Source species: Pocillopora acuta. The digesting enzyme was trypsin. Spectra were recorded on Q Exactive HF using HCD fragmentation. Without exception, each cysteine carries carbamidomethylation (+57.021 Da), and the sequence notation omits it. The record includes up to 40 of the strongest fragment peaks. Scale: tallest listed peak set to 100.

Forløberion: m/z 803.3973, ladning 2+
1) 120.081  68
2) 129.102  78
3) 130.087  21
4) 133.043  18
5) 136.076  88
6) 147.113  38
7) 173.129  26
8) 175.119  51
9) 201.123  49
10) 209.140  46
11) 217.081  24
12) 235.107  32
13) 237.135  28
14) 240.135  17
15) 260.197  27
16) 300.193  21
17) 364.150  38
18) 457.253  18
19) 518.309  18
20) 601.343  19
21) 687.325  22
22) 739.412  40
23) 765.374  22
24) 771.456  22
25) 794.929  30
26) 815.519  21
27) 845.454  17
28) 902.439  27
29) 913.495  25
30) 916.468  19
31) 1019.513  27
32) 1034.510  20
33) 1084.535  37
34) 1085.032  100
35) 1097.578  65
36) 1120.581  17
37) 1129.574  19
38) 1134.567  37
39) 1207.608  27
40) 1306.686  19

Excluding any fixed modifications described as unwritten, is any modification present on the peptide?
None.

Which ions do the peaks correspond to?
147.113 y1 +K, 260.197 y2 +L, 765.374 y7, 902.439 y8 +H, 1129.574 y10 +VQ, 217.081 b2 +TD, 364.150 b3 +F, 129.102 y1-18, 130.087 y1-17, 120.081 F immonium

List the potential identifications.
TDFLVQHFGEGDLK
Conf.: almost certain

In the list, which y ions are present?
y1, y2, y7, y8 and y10.

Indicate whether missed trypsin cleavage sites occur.
Count: 0.

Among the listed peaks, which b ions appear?
b2 and b3.